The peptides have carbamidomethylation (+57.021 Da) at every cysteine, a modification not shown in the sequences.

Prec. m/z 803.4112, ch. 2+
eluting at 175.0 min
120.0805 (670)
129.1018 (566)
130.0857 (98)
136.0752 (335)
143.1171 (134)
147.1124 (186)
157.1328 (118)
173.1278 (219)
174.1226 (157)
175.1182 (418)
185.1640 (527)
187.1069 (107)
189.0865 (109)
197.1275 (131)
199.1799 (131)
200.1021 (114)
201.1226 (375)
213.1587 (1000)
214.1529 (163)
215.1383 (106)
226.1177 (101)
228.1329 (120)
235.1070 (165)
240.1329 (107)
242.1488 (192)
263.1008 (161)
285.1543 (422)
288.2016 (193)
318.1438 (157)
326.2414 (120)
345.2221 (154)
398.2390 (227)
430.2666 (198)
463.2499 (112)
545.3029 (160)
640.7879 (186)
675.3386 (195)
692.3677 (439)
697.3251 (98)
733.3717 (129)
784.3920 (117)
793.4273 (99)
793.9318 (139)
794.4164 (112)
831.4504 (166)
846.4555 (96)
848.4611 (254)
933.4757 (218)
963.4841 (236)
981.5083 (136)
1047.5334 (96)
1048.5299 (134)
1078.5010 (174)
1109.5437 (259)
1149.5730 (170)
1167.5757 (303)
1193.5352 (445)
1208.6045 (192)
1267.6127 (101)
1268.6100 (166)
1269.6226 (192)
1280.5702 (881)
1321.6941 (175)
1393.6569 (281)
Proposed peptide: VLISN[Deamidated]DDGVFAEGIR
How sure: firm
Molecular formula: C70H112N18O25
Theoretical neutral mass: 1604.8046 Da
Precursor error: +2.0 ppm
Bond coverage: 11 of 14
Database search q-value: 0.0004
Precursor neutral mass: 1604.808 Da
Stretches of unproven order: V1-L2, G8-V9, A11-E12
Ion assignments:
y1 175.1182
y2 288.2016
y3 345.2221
y5 545.3029
y6 692.3677
y8 848.4611
y9 963.4841
y10 1078.5010
y11 1193.5352
y12 1280.5702
y12^2 640.7879
y13 1393.6569
y13^2 697.3251
b2 213.1587
b3 326.2414
y6-NH3 675.3386
a2 185.1640
internal IS-CO 173.1278
internal IS 201.1226
Imm-F 120.0805

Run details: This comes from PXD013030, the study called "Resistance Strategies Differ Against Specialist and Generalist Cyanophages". Experimental condition: organism: Synechococcus; treatment: cyanophage infection. The digesting enzyme was trypsin. Fragmentation by HCD; spectra measured on Q Exactive.